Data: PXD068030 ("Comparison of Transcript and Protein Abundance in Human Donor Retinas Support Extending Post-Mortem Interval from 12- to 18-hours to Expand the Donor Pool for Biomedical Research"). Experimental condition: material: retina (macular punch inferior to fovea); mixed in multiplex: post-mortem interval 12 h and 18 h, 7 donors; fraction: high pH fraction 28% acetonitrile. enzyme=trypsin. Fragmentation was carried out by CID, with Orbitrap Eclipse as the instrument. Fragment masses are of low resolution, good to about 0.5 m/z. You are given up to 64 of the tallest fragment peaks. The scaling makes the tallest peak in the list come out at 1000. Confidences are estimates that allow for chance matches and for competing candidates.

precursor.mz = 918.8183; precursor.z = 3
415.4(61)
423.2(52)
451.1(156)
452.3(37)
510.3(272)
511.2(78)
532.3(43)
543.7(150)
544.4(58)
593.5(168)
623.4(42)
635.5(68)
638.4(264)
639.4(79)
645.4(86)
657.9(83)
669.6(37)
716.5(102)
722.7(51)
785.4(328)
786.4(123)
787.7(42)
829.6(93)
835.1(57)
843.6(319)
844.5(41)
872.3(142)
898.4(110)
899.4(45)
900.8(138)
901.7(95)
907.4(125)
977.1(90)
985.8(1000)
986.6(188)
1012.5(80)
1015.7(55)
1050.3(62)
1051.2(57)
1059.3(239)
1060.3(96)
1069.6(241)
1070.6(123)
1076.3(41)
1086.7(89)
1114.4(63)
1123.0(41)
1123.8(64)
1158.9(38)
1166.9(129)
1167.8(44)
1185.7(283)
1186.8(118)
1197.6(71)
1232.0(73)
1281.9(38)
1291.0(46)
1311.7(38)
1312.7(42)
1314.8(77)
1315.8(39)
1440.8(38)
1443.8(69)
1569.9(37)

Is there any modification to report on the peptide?
Yes. Modification entry: a TMTpro tag on the N-terminus.

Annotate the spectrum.
423.2 -> y3 | 510.3 -> y4 | 638.4 -> y5 | 785.4 -> y6 | 898.4 -> y7 | 1012.5 -> y8 | 1069.6 -> y9 | 1197.6 -> y10 | 1311.7 -> y11 | 1440.8 -> y12 | 1569.9 -> y13 | 532.3 -> b2 | 645.4 -> b3 | 716.5 -> b4 | 829.6 -> b5 | 1015.7 -> b7 | 1086.7 -> b8 | 1185.7 -> b9 | 593.5 -> b9²⁺ | 1314.8 -> b10 | 657.9 -> b10²⁺ | 1443.8 -> b11 | 843.6 -> b13²⁺ | 872.3 -> b14²⁺ | 985.8 -> b16²⁺ | 1059.3 -> b17²⁺ | 1166.9 -> b19²⁺ | 1281.9 -> b21-H2O²⁺ | 511.2 -> y4 isotope | 639.4 -> y5 isotope | 786.4 -> y6 isotope | 899.4 -> y7 isotope | 1070.6 -> y9 isotope | 1186.8 -> b9 isotope | 1315.8 -> b10 isotope

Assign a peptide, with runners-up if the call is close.
(tmtpro)-QVIALADAVEENQGNLFQSFTR
ID confidence: secure